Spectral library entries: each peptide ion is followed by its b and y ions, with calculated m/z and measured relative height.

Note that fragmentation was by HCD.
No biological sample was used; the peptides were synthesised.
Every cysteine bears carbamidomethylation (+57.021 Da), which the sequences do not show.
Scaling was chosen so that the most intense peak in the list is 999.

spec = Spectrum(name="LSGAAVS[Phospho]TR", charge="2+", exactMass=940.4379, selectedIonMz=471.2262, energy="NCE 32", peak_list=[(175.1190, 290, "y1"), (201.1234, 999, "b2"), (258.1448, 320, "b3"), (276.1666, 609, "y2"), (307.1389, 120, "y5++"), (329.1819, 120, "b4"), (342.6574, 80, "y6++"), (371.1682, 30, "y7++"), (400.2191, 60, "b5"), (443.1650, 360, "y3"), (542.2334, 130, "y4"), (613.2705, 490, "y5"), (684.3076, 120, "y6"), (741.3291, 709, "y7"), (828.3611, 669, "y8")])

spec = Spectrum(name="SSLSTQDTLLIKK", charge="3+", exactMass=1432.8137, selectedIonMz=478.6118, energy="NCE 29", peak_list=[(147.1128, 170, "y1"), (175.0713, 460, "b2"), (275.2078, 270, "y2"), (288.1554, 30, "b3"), (358.2574, 30, "y6++"), (388.2918, 160, "y3"), (479.8002, 160, "y8++"), (501.3759, 210, "y4"), (530.3240, 450, "y9++"), (573.8401, 999, "y10++"), (630.3821, 569, "y11++"), (673.8981, 160, "y12++"), (715.5076, 220, "y6"), (830.5346, 360, "y7"), (958.5931, 200, "y8"), (1059.6409, 80, "y9"), (1146.6729, 80, "y10")])

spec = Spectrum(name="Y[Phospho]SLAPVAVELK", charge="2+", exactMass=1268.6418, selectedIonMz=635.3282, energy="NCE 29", peak_list=[(147.1128, 10, "y1"), (260.1969, 30, "y2"), (331.0690, 110, "b2"), (378.2367, 80, "y7++"), (389.2395, 50, "y3"), (413.7553, 10, "y8++"), (444.1530, 170, "b3"), (488.3079, 40, "y4"), (515.1901, 80, "b4"), (559.3450, 70, "y5"), (658.4134, 20, "y6"), (755.4662, 999, "y7"), (826.5033, 320, "y8"), (939.5873, 110, "y9"), (1026.6194, 30, "y10")])

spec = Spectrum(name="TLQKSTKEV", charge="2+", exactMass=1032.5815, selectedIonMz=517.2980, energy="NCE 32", peak_list=[(118.0863, 110, "y1"), (215.1390, 809, "b2"), (247.1288, 110, "y2"), (343.1976, 210, "b3"), (375.2238, 250, "y3"), (410.2322, 260, "y7++"), (458.7585, 330, "b8++"), (466.7742, 300, "y8++"), (476.2715, 190, "y4"), (558.3246, 70, "b5"), (563.3035, 559, "y5"), (659.3723, 70, "b6"), (691.3985, 999, "y6"), (787.4672, 190, "b7"), (819.4570, 779, "y7")])

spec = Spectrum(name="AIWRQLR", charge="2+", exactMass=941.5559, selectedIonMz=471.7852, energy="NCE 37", peak_list=[(175.1190, 999, "y1"), (185.1284, 218, "b2"), (286.6850, 36, "y4++"), (288.2030, 145, "y2"), (371.2078, 182, "b3"), (379.7246, 182, "y5++"), (416.2616, 327, "y3"), (436.2667, 91, "y6++"), (527.3089, 200, "b4"), (572.3627, 36, "y4"), (655.3674, 200, "b5"), (758.4420, 54, "y5"), (768.4515, 109, "b6")])

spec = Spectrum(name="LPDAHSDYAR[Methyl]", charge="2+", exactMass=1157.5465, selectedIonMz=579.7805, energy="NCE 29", peak_list=[(189.1346, 40, "y1"), (211.1441, 30, "b2"), (326.1711, 40, "b3"), (381.6801, 120, "y6++"), (397.2082, 40, "b4"), (417.1987, 180, "y7++"), (423.2350, 40, "y3"), (474.7121, 150, "y8++"), (523.2385, 999, "y9++"), (534.2671, 40, "b5"), (538.2620, 40, "y4"), (625.2940, 220, "y5"), (762.3529, 190, "y6"), (833.3900, 110, "y7"), (948.4170, 180, "y8"), (1045.4697, 40, "y9")])

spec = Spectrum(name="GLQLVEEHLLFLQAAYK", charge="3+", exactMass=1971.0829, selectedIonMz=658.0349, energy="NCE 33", peak_list=[(147.1128, 450, "y1"), (171.1128, 589, "b2"), (299.1714, 729, "b3"), (310.1761, 579, "y2"), (381.2133, 370, "y3"), (412.2554, 160, "b4"), (452.2504, 490, "y4"), (511.3239, 40, "b5"), (580.3090, 549, "y5"), (602.3478, 380, "y10++"), (640.3665, 60, "b6"), (666.8691, 250, "y11++"), (693.3930, 619, "y6"), (696.8979, 40, "b12++"), (731.3904, 380, "y12++"), (780.9247, 629, "y13++"), (837.4667, 509, "y14++"), (840.4614, 999, "y7"), (901.4960, 130, "y15++"), (906.4680, 50, "b8"), (953.5455, 899, "y8"), (1019.5520, 100, "b9"), (1066.6295, 440, "y9"), (1203.6885, 220, "y10"), (1332.7311, 100, "y11"), (1461.7737, 40, "y12")])